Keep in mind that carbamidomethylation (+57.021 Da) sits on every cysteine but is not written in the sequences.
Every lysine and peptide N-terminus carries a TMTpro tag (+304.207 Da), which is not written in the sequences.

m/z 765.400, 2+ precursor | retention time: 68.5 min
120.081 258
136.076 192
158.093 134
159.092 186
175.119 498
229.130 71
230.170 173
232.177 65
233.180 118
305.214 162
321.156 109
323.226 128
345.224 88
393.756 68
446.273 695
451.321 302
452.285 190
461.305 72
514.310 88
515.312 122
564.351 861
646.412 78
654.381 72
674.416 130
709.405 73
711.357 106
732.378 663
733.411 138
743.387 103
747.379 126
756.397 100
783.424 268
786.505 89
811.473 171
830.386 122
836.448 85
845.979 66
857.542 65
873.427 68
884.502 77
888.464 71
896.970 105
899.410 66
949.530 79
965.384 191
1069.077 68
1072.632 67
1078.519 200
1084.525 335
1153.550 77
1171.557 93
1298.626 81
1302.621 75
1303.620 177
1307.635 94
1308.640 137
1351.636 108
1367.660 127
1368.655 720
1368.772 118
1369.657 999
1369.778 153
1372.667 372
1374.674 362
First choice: FTTEWDSLAR (0.99)
Modifications: only the fixed ones | Molecular formula: C63[13C]7H105N15[15N]2O21 | Calculated monoisotopic mass: 1528.7846 Da | From protein: Nesprin-1 (Syne1, Q6ZWR6) | Species: Mus musculus | Precursor neutral mass: 1528.785 Da
Identified fragments:
120.081 258 imm. F
136.076 192 ?
158.093 134 y(1)-NH3
159.092 186 imm. W
175.119 498 y(1)
229.130 71 y(2)-NH3
230.170 173 ?
232.177 65 ?
233.180 118 ?
305.214 162 whole tag
321.156 109 ?
323.226 128 ?
345.224 88 ?
393.756 68 ?
446.273 695 y(4)
451.321 302 ?
452.285 190 b(1)
461.305 72 ?
514.310 88 ?
515.312 122 ?
564.351 861 ?
646.412 78 ?
654.381 72 b(3)
674.416 130 ?
709.405 73 ?
711.357 106 ?
732.378 663 ?
733.411 138 ?
743.387 103 ?
747.379 126 y(6)
756.397 100 precursor-H2O 2+
783.424 268 b(4)
786.505 89 ?
811.473 171 ?
830.386 122 ?
836.448 85 ?
845.979 66 ?
857.542 65 ?
873.427 68 ?
884.502 77 ?
888.464 71 ?
896.970 105 ?
899.410 66 ?
949.530 79 ?
965.384 191 ?
1069.077 68 ?
1072.632 67 ?
1078.519 200 y(9)
1084.525 335 b(6)
1153.550 77 b(7)-H2O
1171.557 93 b(7)
1298.626 81 ?
1302.621 75 ?
1303.620 177 ?
1307.635 94 ?
1308.640 137 ?
1351.636 108 ?
1367.660 127 ?
1368.655 720 ?
1368.772 118 ?
1369.657 999 ?
1369.778 153 ?
1372.667 372 ?
1374.674 362 ?

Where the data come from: Material from Mus musculus was analysed. Sample details: extract: streptavidin-enriched biotinylated proteins; fraction: fraction 7. Protein digestion was performed with trypsin. The fragments were produced by HCD.